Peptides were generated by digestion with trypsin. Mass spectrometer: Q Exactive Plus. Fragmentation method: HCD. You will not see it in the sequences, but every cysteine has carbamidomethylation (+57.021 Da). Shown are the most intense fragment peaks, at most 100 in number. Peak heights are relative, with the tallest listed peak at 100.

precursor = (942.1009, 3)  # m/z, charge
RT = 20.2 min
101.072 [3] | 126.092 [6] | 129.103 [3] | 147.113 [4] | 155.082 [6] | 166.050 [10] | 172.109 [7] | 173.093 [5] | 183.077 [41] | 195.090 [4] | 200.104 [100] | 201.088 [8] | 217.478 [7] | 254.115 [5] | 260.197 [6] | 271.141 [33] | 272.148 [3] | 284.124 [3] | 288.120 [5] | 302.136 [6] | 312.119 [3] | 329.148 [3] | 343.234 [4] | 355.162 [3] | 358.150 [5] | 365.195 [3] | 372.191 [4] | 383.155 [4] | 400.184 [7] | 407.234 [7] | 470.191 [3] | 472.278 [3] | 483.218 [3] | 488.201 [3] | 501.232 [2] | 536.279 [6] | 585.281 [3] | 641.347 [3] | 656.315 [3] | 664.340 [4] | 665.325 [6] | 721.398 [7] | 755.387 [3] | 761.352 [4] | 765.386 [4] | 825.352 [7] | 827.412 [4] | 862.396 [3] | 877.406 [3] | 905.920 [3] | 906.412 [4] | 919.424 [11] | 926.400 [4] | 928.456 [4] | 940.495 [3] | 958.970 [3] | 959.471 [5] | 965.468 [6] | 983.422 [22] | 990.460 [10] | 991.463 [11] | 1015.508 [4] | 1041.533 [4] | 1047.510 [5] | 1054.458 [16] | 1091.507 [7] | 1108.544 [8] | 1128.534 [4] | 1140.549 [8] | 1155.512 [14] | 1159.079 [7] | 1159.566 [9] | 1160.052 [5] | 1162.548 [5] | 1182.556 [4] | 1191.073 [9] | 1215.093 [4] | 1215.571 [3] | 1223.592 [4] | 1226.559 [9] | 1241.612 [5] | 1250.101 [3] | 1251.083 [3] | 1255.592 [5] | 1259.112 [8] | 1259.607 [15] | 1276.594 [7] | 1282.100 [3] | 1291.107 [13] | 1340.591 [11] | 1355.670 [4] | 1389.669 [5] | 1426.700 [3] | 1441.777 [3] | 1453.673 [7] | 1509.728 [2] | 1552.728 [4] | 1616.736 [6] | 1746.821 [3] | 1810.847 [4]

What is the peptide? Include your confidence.
AQAETGEIK[+86.0004]GHYLNATAGTCEEM[+15.9949]IK
Probability: 99%

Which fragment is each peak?
b2: 200.10
b2-NH3: 183.08
b3: 271.14
y8: 983.42
y9: 1054.46
y10: 1155.51
y8-CH4SO: 919.42
y12: 1340.59
b19-H2O++: 991.46
y9-CH4SO: 990.46
y11: 1226.56
internal AE: 201.09
b4: 400.18
y13: 1453.67
a2: 172.11
y12-CH4SO: 1276.59
y10-CH4SO: 1091.51
y3: 407.23
y6: 825.35
internal AT-H2O: 155.08
y4: 536.28
y14: 1616.74
y5: 665.33
internal AET: 302.14
y2: 260.20
internal ETG: 288.12
internal GHY: 358.15
internal AT: 173.09
y20++: 1162.55
y13-CH4SO: 1389.67
b3-NH3: 254.12
y7: 926.40
y3-CH4SO: 343.23
y6-CH4SO: 761.35
y16++ iso1: 906.41
y1: 147.11
internal GH: 195.09
b4-NH3: 383.16
a4: 372.19
y14-CH4SO: 1552.73
y15++: 877.41
internal AET-H2O: 284.12
internal QAE: 329.15
y16++: 905.92
b3 iso1: 272.15
Imm-Q: 101.07
y1-H2O: 129.10
y7-CH4SO: 862.40
b5-H2O: 483.22
y16-CH4SO: 1746.82
y4-CH4SO: 472.28
b5: 501.23

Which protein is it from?
Ribulose bisphosphate carboxylase large chain (rbcL, P00874), residues 228 to 252 (shared; other genes: 7).

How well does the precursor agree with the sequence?
Taking 942.0970 as the calculated m/z, the error equals +4.2 ppm.